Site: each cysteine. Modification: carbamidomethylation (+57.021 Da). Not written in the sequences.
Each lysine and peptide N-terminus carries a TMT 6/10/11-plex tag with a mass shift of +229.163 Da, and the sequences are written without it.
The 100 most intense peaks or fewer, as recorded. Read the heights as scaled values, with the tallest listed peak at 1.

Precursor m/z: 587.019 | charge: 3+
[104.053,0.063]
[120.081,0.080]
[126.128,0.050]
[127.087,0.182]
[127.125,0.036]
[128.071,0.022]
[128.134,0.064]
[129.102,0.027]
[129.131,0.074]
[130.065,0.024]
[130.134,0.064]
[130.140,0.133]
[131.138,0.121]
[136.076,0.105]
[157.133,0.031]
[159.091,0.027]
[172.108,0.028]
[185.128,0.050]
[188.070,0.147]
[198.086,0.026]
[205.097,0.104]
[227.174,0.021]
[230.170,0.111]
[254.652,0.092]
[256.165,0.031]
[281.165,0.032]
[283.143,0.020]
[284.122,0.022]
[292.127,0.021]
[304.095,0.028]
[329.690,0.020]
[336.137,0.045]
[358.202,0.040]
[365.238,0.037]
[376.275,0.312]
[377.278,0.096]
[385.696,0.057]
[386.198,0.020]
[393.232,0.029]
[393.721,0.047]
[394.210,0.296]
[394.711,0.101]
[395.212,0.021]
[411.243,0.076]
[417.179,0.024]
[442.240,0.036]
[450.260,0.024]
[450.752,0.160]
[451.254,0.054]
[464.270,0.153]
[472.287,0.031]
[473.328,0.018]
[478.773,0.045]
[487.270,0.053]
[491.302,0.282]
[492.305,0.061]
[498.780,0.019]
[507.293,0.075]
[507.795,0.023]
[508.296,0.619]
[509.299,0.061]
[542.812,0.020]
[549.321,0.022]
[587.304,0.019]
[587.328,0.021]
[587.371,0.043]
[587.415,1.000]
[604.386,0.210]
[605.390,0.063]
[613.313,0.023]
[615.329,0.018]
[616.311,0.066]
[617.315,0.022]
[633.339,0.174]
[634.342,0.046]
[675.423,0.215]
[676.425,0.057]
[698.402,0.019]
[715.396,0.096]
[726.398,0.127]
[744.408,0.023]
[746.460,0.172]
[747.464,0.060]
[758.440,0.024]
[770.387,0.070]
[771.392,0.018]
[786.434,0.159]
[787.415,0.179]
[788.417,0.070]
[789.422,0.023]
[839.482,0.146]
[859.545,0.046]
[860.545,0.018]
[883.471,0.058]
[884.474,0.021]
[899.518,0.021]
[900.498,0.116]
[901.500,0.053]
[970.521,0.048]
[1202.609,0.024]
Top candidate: NQVSELLAGLEK
Match probability: 0.98
Alternative assignments: n/a
Formula: C72[13C]8H137N17[15N]2O24; Intensity explained: 27%; From protein: tRNA (adenine(58)-N(1))-methyltransferase TrmI (DQK91_10115, A0A6P1ZGX2); Protein positions: 201-212; Species: Oceanidesulfovibrio marinus; Observed mass: 1758.035 Da; Specificity: one end was not made by the enzyme; Stretches of unproven order: N1-E5, G9-E11
Explained peaks: 126.13 -> tag reporter, 127.13 -> tag reporter, 128.13 -> tag reporter, 129.13 -> tag reporter, 130.13 -> tag reporter, 130.14 -> tag reporter, 131.14 -> tag reporter, 230.17 -> intact tag, 376.28 -> y1, 377.28 -> y1 iso1, 675.42 -> y4, 676.43 -> y4 iso1, 746.46 -> y5, 747.46 -> y5 iso1, 770.39 -> b5-NH3, 771.39 -> b5-NH3 iso1, 787.42 -> b5, 788.42 -> b5 iso1, 789.42 -> b5 iso2, 859.55 -> y6, 860.55 -> y6 iso1, 883.47 -> b6-NH3, 884.47 -> b6-NH3 iso1, 900.50 -> b6, 901.50 -> b6 iso1

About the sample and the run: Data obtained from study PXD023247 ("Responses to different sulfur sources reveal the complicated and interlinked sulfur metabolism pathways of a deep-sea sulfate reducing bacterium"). Taxon: Oceanidesulfovibrio marinus. Conditions of this sample: run type: fraction series; strain: CS1; material: cells. Protease: trypsin. Setup: Q Exactive Plus, HCD.